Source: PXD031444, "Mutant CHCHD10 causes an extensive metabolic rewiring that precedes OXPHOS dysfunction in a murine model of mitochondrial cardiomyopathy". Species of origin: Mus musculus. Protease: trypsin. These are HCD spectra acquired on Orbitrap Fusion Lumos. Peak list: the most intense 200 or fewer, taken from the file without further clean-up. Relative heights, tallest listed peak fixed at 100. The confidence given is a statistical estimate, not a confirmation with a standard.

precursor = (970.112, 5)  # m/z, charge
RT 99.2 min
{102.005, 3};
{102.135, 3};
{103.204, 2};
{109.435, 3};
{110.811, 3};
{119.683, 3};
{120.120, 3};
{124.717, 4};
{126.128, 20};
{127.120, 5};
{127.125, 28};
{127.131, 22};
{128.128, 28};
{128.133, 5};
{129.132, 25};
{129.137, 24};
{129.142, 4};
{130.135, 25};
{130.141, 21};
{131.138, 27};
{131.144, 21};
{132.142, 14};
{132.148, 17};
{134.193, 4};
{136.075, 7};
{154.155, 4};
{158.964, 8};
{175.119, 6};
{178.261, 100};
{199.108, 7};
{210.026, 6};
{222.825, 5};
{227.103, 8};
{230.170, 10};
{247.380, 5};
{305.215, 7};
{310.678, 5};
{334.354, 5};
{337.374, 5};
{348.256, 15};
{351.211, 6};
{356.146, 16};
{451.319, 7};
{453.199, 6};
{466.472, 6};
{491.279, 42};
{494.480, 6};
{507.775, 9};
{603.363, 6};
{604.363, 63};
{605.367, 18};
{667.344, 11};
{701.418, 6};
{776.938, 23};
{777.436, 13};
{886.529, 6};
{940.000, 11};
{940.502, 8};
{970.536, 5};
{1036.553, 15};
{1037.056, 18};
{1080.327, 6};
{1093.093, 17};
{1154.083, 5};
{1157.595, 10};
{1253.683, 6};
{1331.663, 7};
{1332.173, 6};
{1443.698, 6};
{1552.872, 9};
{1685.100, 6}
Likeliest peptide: (tmtpro)-ADLPPPEEEK(tmtpro)VEEIPEEWELYYPQK(tmtpro)LDLEYSR 90%
Chemical formula: C204[13C]21H340N42[15N]6O69
Calculated mass: 4845.5098 Da
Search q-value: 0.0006
Source protein: Evolutionarily conserved signaling intermediate in Toll pathway, mitochondrial (Ecsit, Q9QZH6)
Organism: Mus musculus
Neutral mass: 4845.524 Da
Fragment annotation:
- reporter, 126.13
- reporter, 127.12
- reporter, 127.13
- reporter, 127.13
- reporter, 128.13
- reporter, 128.13
- reporter, 129.13
- reporter, 129.14
- reporter, 129.14
- reporter, 130.14
- reporter, 130.14
- reporter, 131.14
- reporter, 131.14
- reporter, 132.14
- reporter, 132.15
- Imm-Y, 136.08
- y1, 175.12
- int PE-CO, 199.11
- int PE, 227.10
- cleaved tag, 305.22
- a1, 348.26
- int PEE, 356.15
- int PPEE, 453.20
- b2, 491.28
- b3, 604.36
- b3 13C, 605.37
- y5, 667.34
- b4, 701.42
- y10++, 776.94
- y10++ 13C, 777.44
- int PQK(tmtpro)LD, 886.53
- y12++, 940.00
- y12++ 13C, 940.50
- b13++, 1036.55
- b13++ 13C, 1037.06
- b14++, 1093.09
- y18++, 1331.66
- y18++ 13C, 1332.17
- y10, 1552.87